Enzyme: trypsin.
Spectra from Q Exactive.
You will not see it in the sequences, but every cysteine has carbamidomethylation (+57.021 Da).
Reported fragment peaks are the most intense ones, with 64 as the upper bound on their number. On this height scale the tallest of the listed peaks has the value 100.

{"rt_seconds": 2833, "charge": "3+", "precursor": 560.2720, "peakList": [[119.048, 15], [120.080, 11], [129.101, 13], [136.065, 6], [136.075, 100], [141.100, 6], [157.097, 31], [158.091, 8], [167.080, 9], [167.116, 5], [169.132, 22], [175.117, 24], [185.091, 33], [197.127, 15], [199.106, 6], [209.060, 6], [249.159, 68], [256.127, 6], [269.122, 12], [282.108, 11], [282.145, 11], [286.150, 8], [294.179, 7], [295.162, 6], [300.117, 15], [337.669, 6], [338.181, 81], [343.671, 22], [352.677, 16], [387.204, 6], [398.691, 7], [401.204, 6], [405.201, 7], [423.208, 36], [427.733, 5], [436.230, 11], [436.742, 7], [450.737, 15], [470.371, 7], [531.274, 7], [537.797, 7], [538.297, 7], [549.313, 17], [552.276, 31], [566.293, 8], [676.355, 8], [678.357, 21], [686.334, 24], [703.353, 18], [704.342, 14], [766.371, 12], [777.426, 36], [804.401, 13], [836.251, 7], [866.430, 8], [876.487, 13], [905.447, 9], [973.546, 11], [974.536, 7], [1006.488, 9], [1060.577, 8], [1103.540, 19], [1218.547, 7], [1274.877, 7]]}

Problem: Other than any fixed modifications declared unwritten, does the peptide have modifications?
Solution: None to report.

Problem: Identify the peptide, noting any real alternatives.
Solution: YLPSDPTTTHLDYR
Confidence: very high
Could also be: none close

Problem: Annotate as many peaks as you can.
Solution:
136.08	imm. Y
338.18	y2
249.16	a2
185.09	int PS
552.28	y9++
157.10	int PS-CO
686.33	y5-NH3
175.12	y1
343.67	y5-NH3++
1103.54	y9
703.35	y5
300.12	int PSD
804.40	y6
282.11	int PSD-H2O
1006.49	y8
167.08	int PS-H2O
905.45	y7
158.09	y1-NH3
566.29	y4
401.20	int PTTT
199.11	int PT
Probable co-eluting peptide: ERHPPSPVVELFNR, 3+, precursor 559.63. Ions: b2 286.15, b3 423.21, y3 436.23, y4 549.31, y5 678.36, b6 704.34, y6 777.43, y7 876.49, y8 973.55, y9 1060.58